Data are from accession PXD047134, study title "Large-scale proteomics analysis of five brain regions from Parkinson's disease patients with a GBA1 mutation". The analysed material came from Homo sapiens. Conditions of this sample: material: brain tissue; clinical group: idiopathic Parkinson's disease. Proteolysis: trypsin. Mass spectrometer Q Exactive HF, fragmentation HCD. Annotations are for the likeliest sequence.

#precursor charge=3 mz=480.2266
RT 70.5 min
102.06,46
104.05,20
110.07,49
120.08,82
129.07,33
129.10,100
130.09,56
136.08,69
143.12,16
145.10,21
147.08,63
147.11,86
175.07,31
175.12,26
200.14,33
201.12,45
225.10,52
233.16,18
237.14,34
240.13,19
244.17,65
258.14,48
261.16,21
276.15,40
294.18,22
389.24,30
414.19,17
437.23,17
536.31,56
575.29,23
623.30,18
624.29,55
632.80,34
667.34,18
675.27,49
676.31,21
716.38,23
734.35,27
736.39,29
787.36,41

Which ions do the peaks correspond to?
y1 = 147.11, y2 = 276.15, y3 = 389.24, y4 = 536.31, y9++ = 575.29, y10++ = 632.80, y11++ = 676.31, b2 = 175.07, b6 = 675.27, y1-H2O = 129.10, y1-NH3 = 130.09, y2-H2O = 258.14, y10-NH3++ = 624.29, a2 = 147.08, int. FL-CO = 233.16, int. FL = 261.16, E immonium = 102.06, M immonium = 104.05, F immonium = 120.08

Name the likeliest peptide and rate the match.
SSDDRNPMFLEK, 0.99